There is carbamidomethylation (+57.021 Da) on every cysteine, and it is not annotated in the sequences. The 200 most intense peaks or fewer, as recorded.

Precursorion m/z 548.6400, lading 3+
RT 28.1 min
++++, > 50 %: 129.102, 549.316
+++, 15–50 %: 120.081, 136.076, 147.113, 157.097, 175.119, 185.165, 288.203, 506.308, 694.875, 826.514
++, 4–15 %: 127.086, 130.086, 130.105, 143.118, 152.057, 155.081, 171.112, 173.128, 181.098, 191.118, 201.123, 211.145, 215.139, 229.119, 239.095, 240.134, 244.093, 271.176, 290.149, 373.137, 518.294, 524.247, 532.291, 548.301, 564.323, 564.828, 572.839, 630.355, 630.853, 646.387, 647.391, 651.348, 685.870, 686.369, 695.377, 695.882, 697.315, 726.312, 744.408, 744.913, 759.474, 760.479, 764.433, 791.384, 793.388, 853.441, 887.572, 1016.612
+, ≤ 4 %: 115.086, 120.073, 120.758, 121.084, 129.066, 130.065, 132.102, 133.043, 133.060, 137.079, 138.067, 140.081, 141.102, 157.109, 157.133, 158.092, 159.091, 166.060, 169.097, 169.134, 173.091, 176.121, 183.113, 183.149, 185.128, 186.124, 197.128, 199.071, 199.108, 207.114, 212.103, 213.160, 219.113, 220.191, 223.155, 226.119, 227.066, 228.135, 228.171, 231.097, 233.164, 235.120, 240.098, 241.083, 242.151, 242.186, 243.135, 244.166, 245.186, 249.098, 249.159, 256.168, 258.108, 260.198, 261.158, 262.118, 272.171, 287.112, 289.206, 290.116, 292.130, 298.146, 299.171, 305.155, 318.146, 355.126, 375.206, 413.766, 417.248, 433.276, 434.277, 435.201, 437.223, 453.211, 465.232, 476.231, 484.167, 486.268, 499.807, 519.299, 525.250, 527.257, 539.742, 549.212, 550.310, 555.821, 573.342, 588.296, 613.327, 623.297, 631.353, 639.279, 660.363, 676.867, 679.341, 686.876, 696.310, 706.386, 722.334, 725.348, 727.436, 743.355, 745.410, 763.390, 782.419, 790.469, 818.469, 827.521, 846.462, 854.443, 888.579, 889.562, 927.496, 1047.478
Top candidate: [Carbamyl]-LVEDQEKLKTELR
Conf.: 0.99
Not ruled out: none
PTMs: carbamylation on the N-terminus; Chemical formula: C70H122N20O25; Calculated monoisotopic mass: 1642.8890 Da; Mass error: +5.6 ppm; Bond coverage: 12 of 12; Organism: Homo sapiens; Residues the ladder does not order: none
Interpreted peaks:
129.102	a1
130.105	a1 13C
157.097	b1
157.109	y1-H2O
158.092	y1-NH3
175.119	y1
176.121	y1 13C
201.123	internal-VE-CO
215.139	internal-EL-CO
228.171	a2
229.119	internal-VE
231.097	internal-TE
240.098	internal-QE-H2O
242.186	internal-KL
243.135	internal-EL
244.093	internal-DQ
256.168	b2
258.108	internal-QE
271.176	y2-NH3
288.203	y2
289.206	y2 13C
355.126	internal-EDQ-H2O
373.137	internal-EDQ
417.248	y3
499.807	y8-H2O++
518.294	y4
519.299	y4 13C
564.323	y9-NH3++
564.828	y9-NH3++ 13C
572.839	y9++
573.342	y9++ 13C
630.355	y10++
630.853	y10++ 13C
631.353	y10++ 13C2
646.387	y5
647.391	y5 13C
685.870	y11-H2O++
686.369	y11-H2O++ 13C
686.876	y11-H2O++ 13C2
694.875	y11++
695.377	y11++ 13C
695.882	y11++ 13C2
744.408	y12++
744.913	y12++ 13C
745.410	y12++ 13C2
759.474	y6
760.479	y6 13C
887.572	y7
888.579	y7 13C
1016.612	y8

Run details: The specimen is from Homo sapiens. The sample: material: lung tissue; clinical group: lung squamous cell carcinoma tumor; method: label-free LC-MS/MS, Q Exactive, basic reversed-phase fractionation; fraction: bRPLC fraction 06. Digestion: trypsin. Ions fragmented via HCD.